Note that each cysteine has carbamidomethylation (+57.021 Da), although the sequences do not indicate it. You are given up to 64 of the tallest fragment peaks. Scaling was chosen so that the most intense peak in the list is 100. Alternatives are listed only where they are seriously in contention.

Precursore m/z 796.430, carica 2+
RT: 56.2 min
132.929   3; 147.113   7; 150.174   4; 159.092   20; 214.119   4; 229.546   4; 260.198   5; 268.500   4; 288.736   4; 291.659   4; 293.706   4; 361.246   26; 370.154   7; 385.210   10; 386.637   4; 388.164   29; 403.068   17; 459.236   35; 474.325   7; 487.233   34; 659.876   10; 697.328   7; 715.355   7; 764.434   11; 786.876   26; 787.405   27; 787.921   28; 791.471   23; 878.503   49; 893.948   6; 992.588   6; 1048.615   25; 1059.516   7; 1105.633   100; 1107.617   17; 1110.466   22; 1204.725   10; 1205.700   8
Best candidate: WSNVGGLSGM[+15.9949]ILTLK
Confidence: 0.99
Elemental formula: C71H118N18O21S
Protein's organism: Homo sapiens
Fragment ions: {"147.113": "y1+", "159.092": "imm(W)", "214.119": "internal NV", "260.198": "y2+", "361.246": "y3+", "370.154": "b3-H2O+", "388.164": "b3+", "459.236": "a4+", "474.325": "y4+", "487.233": "b4+", "659.876": "y13++", "697.328": "b7-NH3+", "764.434": "precursor-CH4SO++", "787.921": "precursor-NH3++", "791.471": "y7+", "878.503": "y8+", "1048.615": "y10+", "1105.633": "y11+"}

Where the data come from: Organism(s): Homo sapiens. Fragmentation was carried out by HCD.